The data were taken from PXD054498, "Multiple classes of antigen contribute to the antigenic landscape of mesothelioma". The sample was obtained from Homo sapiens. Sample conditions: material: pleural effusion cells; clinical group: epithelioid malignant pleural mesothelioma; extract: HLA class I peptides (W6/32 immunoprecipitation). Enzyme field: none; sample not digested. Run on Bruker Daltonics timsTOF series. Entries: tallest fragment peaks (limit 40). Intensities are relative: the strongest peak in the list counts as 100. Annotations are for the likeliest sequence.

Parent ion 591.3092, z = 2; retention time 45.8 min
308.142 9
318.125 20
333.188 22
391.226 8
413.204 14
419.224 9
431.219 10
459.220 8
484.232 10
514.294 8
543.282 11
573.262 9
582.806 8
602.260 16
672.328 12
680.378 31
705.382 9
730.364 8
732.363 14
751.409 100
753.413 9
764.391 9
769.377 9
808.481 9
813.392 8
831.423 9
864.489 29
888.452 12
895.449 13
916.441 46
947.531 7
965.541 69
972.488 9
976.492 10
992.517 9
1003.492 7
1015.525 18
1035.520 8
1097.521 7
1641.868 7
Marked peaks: 751.409 (y6); 965.541 (y8); 680.378 (y5); 864.489 (y7); 333.188 (y2); 318.125 (b3); 732.363 (b7-H2O); 413.204 (b4-H2O); 431.219 (b4); 484.232 (b5-H2O); 419.224 (int(ATFV)); 831.423 (b8-H2O); 582.806 (prec-NH3++); 947.531 (y8-H2O)
Best candidate: SETLATFVKW 0.99
Precursor error: -7.6 ppm
Bonds covered: 5 of 9
Protein: Inactive rhomboid protein 2 (RHBDF2, Q6PJF5)
Position in protein: 517-526
Measured neutral mass: 1180.604 Da
Apparently also in the isolation window: VWKEEPFVF (2+), giving 543.282 (b4); 672.328 (b5); 769.377 (b6); 895.449 (y7); 916.441 (b7); 1015.525 (b8)